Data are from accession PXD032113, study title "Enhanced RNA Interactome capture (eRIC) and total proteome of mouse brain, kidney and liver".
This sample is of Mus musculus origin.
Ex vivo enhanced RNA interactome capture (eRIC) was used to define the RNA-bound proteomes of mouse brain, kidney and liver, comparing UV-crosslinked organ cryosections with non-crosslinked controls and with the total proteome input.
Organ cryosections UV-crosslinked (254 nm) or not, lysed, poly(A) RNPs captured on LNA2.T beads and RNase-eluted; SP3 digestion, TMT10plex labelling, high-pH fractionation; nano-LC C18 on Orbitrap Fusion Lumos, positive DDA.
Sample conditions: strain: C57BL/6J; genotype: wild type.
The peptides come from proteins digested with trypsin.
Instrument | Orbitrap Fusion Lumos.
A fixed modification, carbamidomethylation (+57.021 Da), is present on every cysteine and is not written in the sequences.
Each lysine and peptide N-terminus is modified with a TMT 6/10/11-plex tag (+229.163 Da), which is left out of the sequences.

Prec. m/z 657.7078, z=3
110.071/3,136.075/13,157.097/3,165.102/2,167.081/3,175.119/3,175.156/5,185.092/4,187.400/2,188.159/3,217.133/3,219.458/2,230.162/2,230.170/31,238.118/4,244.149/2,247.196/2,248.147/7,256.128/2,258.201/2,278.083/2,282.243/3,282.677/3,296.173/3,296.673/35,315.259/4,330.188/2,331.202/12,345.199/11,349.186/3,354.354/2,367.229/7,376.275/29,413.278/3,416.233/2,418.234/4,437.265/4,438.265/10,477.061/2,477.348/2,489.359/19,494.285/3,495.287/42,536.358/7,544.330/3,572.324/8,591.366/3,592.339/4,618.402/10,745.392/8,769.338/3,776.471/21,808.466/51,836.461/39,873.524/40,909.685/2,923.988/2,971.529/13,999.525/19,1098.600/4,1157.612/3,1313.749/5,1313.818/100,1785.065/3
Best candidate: HAGPPFYVPSAELK [confident, 99%]
PTMs: only the fixed ones
Formula: C88[13C]8H145N19[15N]2O23
Precursor mass error: -0.8 ppm
Explained intensity: 66%
Cleavages seen: 12 of 13
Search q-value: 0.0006
Protein match: Thiopurine S-methyltransferase (Tpmt, O55060)
Residues: 187-200
Organism: Mus musculus
Measured neutral mass: 1970.102 Da
Order not shown by the fragments: S10-A11
Fragment assignments: 110.071: imm. H; 136.075: imm. Y; 157.097: PS-CO internal; 167.081: PS-H2O internal; 185.092: PS internal; 230.170: whole tag; 238.118: PSA-H2O internal; 248.147: b(3)^2+; 256.128: PSA internal; 296.673: b(4)^2+; 345.199: b(5)^2+; 367.229: b(1); 376.275: y(1); 437.265: y(6)^2+; 438.265: b(2); 489.359: y(2); 495.287: b(3); 592.339: b(4); 618.402: y(3); 776.471: y(5); 808.466: a(6); 836.461: b(6); 873.524: y(6); 971.529: a(7); 999.525: b(7); 1098.600: b(8)